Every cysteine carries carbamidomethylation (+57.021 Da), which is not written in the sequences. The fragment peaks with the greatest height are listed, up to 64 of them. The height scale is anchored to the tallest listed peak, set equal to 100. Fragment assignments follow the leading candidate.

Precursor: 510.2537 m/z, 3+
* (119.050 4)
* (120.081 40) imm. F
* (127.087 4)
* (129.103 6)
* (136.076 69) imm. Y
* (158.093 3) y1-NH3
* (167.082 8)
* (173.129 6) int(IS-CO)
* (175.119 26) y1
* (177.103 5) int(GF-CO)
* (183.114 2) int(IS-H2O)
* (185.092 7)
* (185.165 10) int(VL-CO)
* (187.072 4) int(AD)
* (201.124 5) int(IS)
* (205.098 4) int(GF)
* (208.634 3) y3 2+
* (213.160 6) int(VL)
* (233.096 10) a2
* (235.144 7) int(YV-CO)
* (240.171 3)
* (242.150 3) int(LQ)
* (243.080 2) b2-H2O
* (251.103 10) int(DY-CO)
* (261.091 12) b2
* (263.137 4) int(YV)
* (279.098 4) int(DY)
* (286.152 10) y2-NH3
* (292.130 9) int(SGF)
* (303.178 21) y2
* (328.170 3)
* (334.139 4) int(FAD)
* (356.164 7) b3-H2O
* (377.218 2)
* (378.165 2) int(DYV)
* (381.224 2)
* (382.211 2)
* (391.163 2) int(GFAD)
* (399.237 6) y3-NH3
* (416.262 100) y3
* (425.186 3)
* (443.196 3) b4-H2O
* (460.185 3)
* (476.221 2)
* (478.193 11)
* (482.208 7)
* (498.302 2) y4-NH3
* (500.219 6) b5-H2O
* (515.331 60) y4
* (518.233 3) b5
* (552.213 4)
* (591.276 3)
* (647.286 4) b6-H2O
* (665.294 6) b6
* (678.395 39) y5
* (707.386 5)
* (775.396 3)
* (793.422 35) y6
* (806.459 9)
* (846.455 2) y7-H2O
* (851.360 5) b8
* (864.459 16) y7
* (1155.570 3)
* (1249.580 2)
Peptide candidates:
1. EMISGFADYVLQR (prob. 0.99)
Calculated mass: 1527.7392 Da; Precursor error: +0.1 ppm; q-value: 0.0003; Neutral mass: 1527.739 Da; Order not fixed by the main ion series: E1-M2, I3-G5

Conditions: The specimen is from Enterobacter cloacae. Proteins were subjected to digestion with trypsin. These spectra were measured on Q Exactive Plus. Where isotope peaks gave a fragment's charge, it was converted to its singly charged m/z.